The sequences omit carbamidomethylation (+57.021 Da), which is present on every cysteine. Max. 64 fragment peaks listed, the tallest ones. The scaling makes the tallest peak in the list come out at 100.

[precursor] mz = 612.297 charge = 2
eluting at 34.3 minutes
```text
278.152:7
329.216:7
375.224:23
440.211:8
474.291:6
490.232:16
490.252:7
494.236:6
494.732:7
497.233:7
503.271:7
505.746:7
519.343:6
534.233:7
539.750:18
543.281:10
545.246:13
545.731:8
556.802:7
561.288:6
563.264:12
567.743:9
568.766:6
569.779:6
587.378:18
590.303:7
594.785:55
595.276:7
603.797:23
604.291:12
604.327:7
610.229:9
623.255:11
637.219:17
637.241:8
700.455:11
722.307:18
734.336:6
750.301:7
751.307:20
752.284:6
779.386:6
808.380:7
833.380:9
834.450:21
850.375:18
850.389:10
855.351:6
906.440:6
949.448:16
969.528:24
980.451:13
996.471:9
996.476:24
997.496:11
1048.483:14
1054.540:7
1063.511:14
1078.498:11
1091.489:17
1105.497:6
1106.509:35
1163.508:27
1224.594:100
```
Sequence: VQAGDLLVVEK with an iron(III) ion in place of three protons (+52.911 Da) (unlocalised)
Chance of being right: 90%
Protein match: Large ribosomal subunit protein bL21 (rplU, Q9ABB2)
Residues: 14-24
Organism: Caulobacter vibrioides
Peak annotations:
```text
278.152:7 <unknown>
329.216:7 <unknown>
375.224:23 <y(3)>
440.211:8 <unknown>
474.291:6 <y(4)>
490.232:16 <unknown>
490.252:7 <unknown>
494.236:6 <unknown>
494.732:7 <unknown>
497.233:7 <unknown>
503.271:7 <unknown>
505.746:7 <unknown>
519.343:6 <unknown>
534.233:7 <unknown>
539.750:18 <unknown>
543.281:10 <unknown>
545.246:13 <unknown>
545.731:8 <unknown>
556.802:7 <unknown>
561.288:6 <unknown>
563.264:12 <unknown>
567.743:9 <unknown>
568.766:6 <unknown>
569.779:6 <unknown>
587.378:18 <y(5)>
590.303:7 <unknown>
594.785:55 <unknown>
595.276:7 <unknown>
603.797:23 <unknown>
604.291:12 <unknown>
604.327:7 <unknown>
610.229:9 <unknown>
623.255:11 <unknown>
637.219:17 <b(6)>
637.241:8 <unknown>
700.455:11 <y(6)>
722.307:18 <a(7)>
734.336:6 <unknown>
750.301:7 <b(7)>
751.307:20 <unknown>
752.284:6 <unknown>
779.386:6 <unknown>
808.380:7 <unknown>
833.380:9 <unknown>
834.450:21 <unknown>
850.375:18 <unknown>
850.389:10 <y(7)-H2O>
855.351:6 <unknown>
906.440:6 <unknown>
949.448:16 <unknown>
969.528:24 <unknown>
980.451:13 <unknown>
996.471:9 <y(9)>
996.476:24 <unknown>
997.496:11 <unknown>
1048.483:14 <unknown>
1054.540:7 <unknown>
1063.511:14 <unknown>
1078.498:11 <unknown>
1091.489:17 <unknown>
1105.497:6 <unknown>
1106.509:35 <y(10)-H2O>
1163.508:27 <unknown>
1224.594:100 <unknown>
```

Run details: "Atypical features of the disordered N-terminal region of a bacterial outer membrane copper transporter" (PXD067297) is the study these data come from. The sample is from Caulobacter vibrioides NA1000. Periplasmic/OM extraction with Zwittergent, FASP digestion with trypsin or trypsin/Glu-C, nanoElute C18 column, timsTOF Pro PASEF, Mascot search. The sample: strain: NA1000; medium: PYE. Digestion enzyme: trypsin. Measurements were performed with timsTOF Pro as the instrument.